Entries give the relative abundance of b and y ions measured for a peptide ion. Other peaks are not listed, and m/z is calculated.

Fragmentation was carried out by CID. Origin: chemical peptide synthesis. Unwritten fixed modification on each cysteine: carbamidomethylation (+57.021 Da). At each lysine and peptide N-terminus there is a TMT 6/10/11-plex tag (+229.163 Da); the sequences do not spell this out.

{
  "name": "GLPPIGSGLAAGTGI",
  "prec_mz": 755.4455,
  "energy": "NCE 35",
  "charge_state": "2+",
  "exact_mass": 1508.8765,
  "mz": [287.192, 290.171, 347.193, 400.276, 418.230, 489.267, 497.328, 594.381, 602.351, 659.372, 707.465, 746.404, 764.487, 803.426, 851.519, 908.540, 1021.624, 1092.661, 1110.615, 1163.699, 1220.720],
  "I": [67, 17, 83, 766, 133, 117, 33, 17, 17, 83, 416, 999, 67, 183, 83, 33, 283, 500, 516, 466, 67],
  "label": ["b1", "y3", "y4", "b2", "y5", "y6", "b3", "b4", "y7", "y8", "b5", "y9", "b6", "y10", "b7", "b8", "b9", "b10", "y13", "b11", "b12"]
}

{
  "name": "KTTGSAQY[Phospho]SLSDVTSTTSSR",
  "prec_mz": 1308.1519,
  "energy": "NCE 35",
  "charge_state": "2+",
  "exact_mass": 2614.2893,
  "mz": [450.231, 551.278, 587.428, 620.804, 638.310, 688.476, 739.358, 788.413, 789.523, 838.427, 846.545, 889.442, 933.577, 938.977, 953.453, 989.500, 1004.614, 1014.942, 1033.016, 1040.485, 1132.673, 1134.064, 1153.570, 1177.580, 1221.096, 1375.702, 1462.734, 1483.631, 1575.818, 1662.850, 1682.727, 1769.759, 1777.877, 1826.780, 1876.946, 1927.828, 1977.993],
  "I": [30, 60, 280, 20, 120, 90, 180, 20, 100, 999, 100, 50, 120, 20, 130, 10, 130, 30, 20, 180, 170, 70, 90, 10, 100, 80, 20, 60, 90, 40, 70, 80, 549, 90, 90, 60, 20],
  "label": ["y4", "y5", "b1", "y12^2+", "y6", "b2", "y7", "b10^2+", "b3", "y8", "b4", "b12^2+", "b5", "b13^2+", "y9", "b14^2+", "b6", "y19^2+", "b15^2+", "y10", "b7", "b17^2+", "y11", "b18^2+", "b19^2+", "b8", "b9", "y13", "b10", "b11", "y15", "y16", "b12", "y17", "b13", "y18", "b14"]
}

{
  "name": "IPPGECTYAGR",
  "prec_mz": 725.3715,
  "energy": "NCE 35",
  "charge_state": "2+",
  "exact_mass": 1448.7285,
  "mz": [343.254, 440.307, 505.722, 554.248, 913.383, 1010.436, 1107.489],
  "I": [330, 10, 90, 330, 50, 50, 999],
  "label": ["b1", "b2", "y9^2+", "y10^2+", "y8", "y9", "y10"]
}

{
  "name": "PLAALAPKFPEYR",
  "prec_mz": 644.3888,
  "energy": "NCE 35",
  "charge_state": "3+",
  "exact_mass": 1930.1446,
  "mz": [338.182, 440.307, 511.344, 564.278, 582.381, 583.332, 610.910, 618.851, 675.393, 684.444, 695.465, 710.911, 711.346, 746.430, 766.502, 797.492, 802.972, 879.024, 1165.657, 1236.694],
  "I": [370, 60, 100, 50, 150, 290, 100, 110, 30, 170, 160, 40, 90, 120, 180, 999, 30, 120, 80, 30],
  "label": ["y2", "b2", "b3", "y4", "b4", "y7^2+", "b8^2+", "y8^2+", "y9^2+", "b9^2+", "b5", "y10^2+", "y5", "y11^2+", "b6", "b11^2+", "y12^2+", "b12^2+", "y7", "y8"]
}

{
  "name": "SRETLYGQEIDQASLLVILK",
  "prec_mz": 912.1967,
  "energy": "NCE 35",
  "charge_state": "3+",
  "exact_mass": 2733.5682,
  "mz": [376.276, 473.303, 489.360, 490.274, 582.814, 602.444, 647.335, 701.512, 703.394, 721.463, 761.391, 785.984, 814.596, 816.478, 825.420, 850.014, 860.939, 878.525, 904.455, 927.680, 960.056, 960.997, 979.541, 1014.712, 1016.598, 1017.539, 1036.562, 1067.073, 1085.750, 1123.615, 1131.643, 1164.621, 1180.157, 1209.694, 1213.808, 1293.664, 1328.835, 1406.748, 1441.919, 1521.775],
  "I": [230, 20, 250, 60, 20, 420, 100, 380, 90, 30, 450, 30, 280, 80, 180, 30, 270, 80, 30, 80, 30, 380, 40, 140, 30, 999, 20, 899, 50, 360, 20, 20, 400, 20, 160, 30, 40, 20, 10, 50],
  "label": ["y1", "b2", "y2", "b6^2+", "b8^2+", "y3", "b9^2+", "y4", "b4", "y11^2+", "b11^2+", "y12^2+", "y5", "b5", "b12^2+", "y13^2+", "b13^2+", "y14^2+", "b14^2+", "y6", "y15^2+", "b15^2+", "b6", "y7", "y16^2+", "b16^2+", "b7", "b17^2+", "y8", "b18^2+", "y18^2+", "b8", "b19^2+", "y19^2+", "y9", "b9", "y10", "b10", "y11", "b11"]
}

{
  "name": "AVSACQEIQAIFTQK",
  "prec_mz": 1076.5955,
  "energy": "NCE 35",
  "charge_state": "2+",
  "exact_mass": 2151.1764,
  "mz": [301.207, 376.276, 400.276, 487.308, 504.334, 558.345, 605.382, 717.911, 718.376, 752.450, 846.434, 865.534, 936.572, 975.477, 1064.630, 1088.561, 1177.714, 1216.619, 1287.656, 1306.757, 1400.740, 1434.815, 1547.809, 1594.846, 1648.857, 1665.883, 1752.915, 1776.915, 1851.984],
  "I": [30, 200, 230, 250, 180, 190, 400, 10, 190, 999, 260, 470, 539, 819, 280, 430, 420, 509, 619, 260, 789, 190, 300, 300, 110, 200, 440, 110, 160],
  "label": ["b1", "y1", "b2", "b3", "y2", "b4", "y3", "y10^2+", "b5", "y4", "b6", "y5", "y6", "b7", "y7", "b8", "y8", "b9", "b10", "y9", "b11", "y10", "b12", "y11", "b13", "y12", "y13", "b14", "y14"]
}

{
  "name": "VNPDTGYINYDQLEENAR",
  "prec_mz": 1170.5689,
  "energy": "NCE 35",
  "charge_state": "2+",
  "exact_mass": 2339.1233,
  "mz": [329.239, 360.199, 443.282, 489.242, 540.334, 618.284, 626.284, 655.361, 731.368, 756.409, 764.357, 813.430, 843.392, 859.427, 900.905, 949.432, 974.454, 976.494, 1006.453, 1089.578, 1137.517, 1203.621, 1251.560, 1364.644, 1366.684, 1481.711, 1527.707, 1584.729, 1609.770, 1685.777, 1851.896, 1897.856, 1980.939],
  "I": [71, 59, 416, 238, 59, 71, 12, 999, 107, 119, 24, 143, 274, 868, 24, 131, 143, 250, 48, 262, 166, 59, 202, 131, 190, 500, 36, 95, 36, 357, 59, 119, 36],
  "label": ["b1", "y3", "b2", "y4", "b3", "y5", "y10^2+", "b4", "y6", "b5", "y12^2+", "b6", "y14^2+", "y7", "y15^2+", "y16^2+", "y8", "b7", "y17^2+", "b8", "y9", "b9", "y10", "y11", "b10", "b11", "y12", "y13", "b12", "y14", "b14", "y16", "b15"]
}